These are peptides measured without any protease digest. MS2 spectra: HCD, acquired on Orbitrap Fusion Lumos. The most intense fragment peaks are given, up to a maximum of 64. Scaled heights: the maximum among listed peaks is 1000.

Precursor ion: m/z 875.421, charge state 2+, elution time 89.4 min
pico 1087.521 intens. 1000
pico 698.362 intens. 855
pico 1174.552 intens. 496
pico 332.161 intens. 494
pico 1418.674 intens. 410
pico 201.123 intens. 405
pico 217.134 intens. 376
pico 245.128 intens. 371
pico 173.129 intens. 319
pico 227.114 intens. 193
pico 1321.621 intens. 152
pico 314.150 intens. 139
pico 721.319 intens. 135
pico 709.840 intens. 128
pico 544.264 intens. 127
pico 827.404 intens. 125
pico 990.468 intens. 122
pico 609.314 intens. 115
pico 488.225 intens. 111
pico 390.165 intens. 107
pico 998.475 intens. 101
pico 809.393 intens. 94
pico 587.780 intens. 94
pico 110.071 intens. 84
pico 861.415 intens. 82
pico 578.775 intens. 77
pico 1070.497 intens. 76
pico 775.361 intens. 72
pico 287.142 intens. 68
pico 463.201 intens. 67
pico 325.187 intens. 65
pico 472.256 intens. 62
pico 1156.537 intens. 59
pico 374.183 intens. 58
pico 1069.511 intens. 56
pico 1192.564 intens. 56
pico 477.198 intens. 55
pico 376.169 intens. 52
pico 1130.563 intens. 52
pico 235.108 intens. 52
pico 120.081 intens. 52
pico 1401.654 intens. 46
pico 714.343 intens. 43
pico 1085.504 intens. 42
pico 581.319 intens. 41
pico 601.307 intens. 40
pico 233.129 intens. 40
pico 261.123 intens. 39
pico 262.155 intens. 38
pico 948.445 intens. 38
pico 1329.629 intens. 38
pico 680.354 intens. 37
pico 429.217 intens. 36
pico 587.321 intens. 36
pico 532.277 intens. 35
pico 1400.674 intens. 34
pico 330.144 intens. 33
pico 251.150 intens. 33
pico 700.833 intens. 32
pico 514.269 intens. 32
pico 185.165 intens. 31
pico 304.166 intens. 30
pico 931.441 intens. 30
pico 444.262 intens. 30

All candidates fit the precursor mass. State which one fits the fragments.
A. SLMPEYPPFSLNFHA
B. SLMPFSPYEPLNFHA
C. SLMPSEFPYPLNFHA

Answer: B
Matched b and y ions by option: 13 for A, 18 for B and 13 for C.

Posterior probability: 99%
Labelled peaks:
imm. H: 110.071
imm. F: 120.081
a2: 173.129
b2: 201.123
internal PF-CO: 217.134
y2: 227.114
internal PY-CO: 233.129
internal FS: 235.108
internal PF: 245.128
internal PY: 261.123
a3: 304.166
b3-H2O: 314.150
internal PLN: 325.187
b3: 332.161
y3: 374.183
internal MPF: 376.169
internal PYE: 390.165
b4: 429.217
internal MPFS: 463.201
internal PLNF: 472.256
internal SPYE: 477.198
y4: 488.225
y9(2+): 544.264
y10-H2O(2+): 578.775
y10(2+): 587.780
y5: 601.307
internal PLNFH: 609.314
y6: 698.362
y12-H2O(2+): 700.833
y12(2+): 709.840
internal PYEPLN: 714.343
internal PFSPYE: 721.319
y13(2+): 775.361
y7-H2O: 809.393
y7: 827.404
y8: 990.468
y9-H2O: 1069.511
y9-NH3: 1070.497
y9: 1087.521
y10-H2O: 1156.537
y10: 1174.552
y11: 1321.621
y12-H2O: 1400.674
y12-NH3: 1401.654
y12: 1418.674